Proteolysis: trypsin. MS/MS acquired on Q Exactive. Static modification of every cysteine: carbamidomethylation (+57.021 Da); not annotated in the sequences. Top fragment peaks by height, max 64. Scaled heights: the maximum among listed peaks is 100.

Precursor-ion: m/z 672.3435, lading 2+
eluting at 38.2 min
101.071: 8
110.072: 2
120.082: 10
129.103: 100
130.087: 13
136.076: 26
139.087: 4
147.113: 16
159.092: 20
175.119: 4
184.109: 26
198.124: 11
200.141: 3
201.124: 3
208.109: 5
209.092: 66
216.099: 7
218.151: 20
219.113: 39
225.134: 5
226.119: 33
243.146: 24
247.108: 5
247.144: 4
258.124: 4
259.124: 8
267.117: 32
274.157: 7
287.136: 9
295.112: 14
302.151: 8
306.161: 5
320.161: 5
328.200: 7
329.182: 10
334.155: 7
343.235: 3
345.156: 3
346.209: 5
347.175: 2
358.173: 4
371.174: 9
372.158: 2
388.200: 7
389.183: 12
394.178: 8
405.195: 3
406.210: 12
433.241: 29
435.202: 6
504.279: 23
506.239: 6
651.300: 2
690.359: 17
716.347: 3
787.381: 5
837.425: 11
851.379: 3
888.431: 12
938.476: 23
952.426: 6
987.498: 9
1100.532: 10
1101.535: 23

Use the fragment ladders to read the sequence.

The precursor at m/z 672.3435 with charge 2+ has a neutral mass of 1342.672 Da.

y ions, from the C-terminus, starting at water plus a proton (19.018):
y1 147.113: +128.095 = K
y2 218.151: +71.038 = A
y3 346.209: +128.058 = Q
y4 433.241: +87.032 = S
y5 504.279: +71.038 = A
y6 690.359: +186.080 = W
y7 837.425: +147.066 = F
y8 938.476: +101.051 = T
y9 1101.535: +163.059 = Y
MH+ - last y ion: 242.14 = a gap that fits E + L/I, or K + N (order open)

b ladder from the N-terminus, baseline proton = 1.007:
b2 243.146: +242.139 = a gap that fits E + L/I, or K + N (order open)
b3 406.210: +163.064 = Y

The steps fix <242.139>YTFWASQAK, where a mass stands for residues that they leave open.

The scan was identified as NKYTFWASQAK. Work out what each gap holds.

NK weighs 242.138, for the gap of 242.139.
The whole peptide comes to 1342.667 Da, against 1342.672 measured.

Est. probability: 0.99
Fragment ions:
129.103 y(1)-H2O
226.119 b(2)-NH3
433.241 y(4)
136.076 imm(Y)
243.146 b(2)
938.476 y(8)
1101.535 y(9)
504.279 y(5)
159.092 imm(W)
218.151 y(2)
690.359 y(6)
147.113 y(1)
130.087 y(1)-NH3
389.183 b(3)-NH3
406.210 b(3)
837.425 y(7)
120.082 imm(F)
329.182 y(3)-NH3
287.136 int ASQ
101.071 imm(Q)
216.099 int SQ
388.200 b(3)-H2O
334.155 int FW
328.200 y(3)-H2O
506.239 int TFWA
435.202 int TFW
225.134 b(2)-H2O
346.209 y(3)
306.161 int FW-CO
258.124 int WA
358.173 int ASQA
405.195 int FWA
200.141 y(2)-H2O
201.124 y(2)-NH3
345.156 int WAS
Likely also present: YMVTAEDEM[Oxidation]LK (2+, m/z 673.31): b(2) 295.112, b(3) 394.178, y(5) 651.300, y(7) 851.379, y(8) 952.426